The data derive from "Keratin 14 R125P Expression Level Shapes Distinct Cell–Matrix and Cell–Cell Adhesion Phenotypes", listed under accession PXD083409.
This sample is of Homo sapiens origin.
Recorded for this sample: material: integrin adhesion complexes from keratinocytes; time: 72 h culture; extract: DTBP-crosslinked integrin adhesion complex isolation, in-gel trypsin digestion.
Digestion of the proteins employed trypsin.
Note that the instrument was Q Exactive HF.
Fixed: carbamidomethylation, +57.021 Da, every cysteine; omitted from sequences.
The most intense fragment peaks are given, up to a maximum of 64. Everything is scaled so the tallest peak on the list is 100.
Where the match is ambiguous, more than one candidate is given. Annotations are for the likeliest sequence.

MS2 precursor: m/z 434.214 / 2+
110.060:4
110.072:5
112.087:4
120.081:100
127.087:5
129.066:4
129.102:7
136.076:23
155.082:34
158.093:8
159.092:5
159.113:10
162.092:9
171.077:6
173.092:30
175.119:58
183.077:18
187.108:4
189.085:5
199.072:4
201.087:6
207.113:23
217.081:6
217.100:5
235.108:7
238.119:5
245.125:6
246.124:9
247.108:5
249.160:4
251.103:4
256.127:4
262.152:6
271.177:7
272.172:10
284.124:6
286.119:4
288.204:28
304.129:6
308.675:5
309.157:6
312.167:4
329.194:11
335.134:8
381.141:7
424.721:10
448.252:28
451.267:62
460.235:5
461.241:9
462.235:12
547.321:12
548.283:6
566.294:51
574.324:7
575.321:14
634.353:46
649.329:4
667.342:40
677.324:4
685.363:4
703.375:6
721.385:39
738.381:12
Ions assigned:
* 175.119 = y1
* 288.204 = y2
* 451.267 = y3
* 566.294 = y4
* 667.342 = y5
* 738.381 = y6
* 201.087 = b2
* 158.093 = y1-NH3
* 271.177 = y2-NH3
* 548.283 = y4-H2O
* 649.329 = y5-H2O
* 183.077 = b2-H2O
* 284.124 = b3-H2O
* 173.092 = a2
* 112.087 = immonium R-NH3
* 136.076 = immonium Y
Matches: {"EATDYLR": "99%"}
Molecular formula: C37H58N10O14
Calculated mass: 866.4134 Da
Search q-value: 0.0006
Species: Homo sapiens
Residues whose order the peaks leave open: none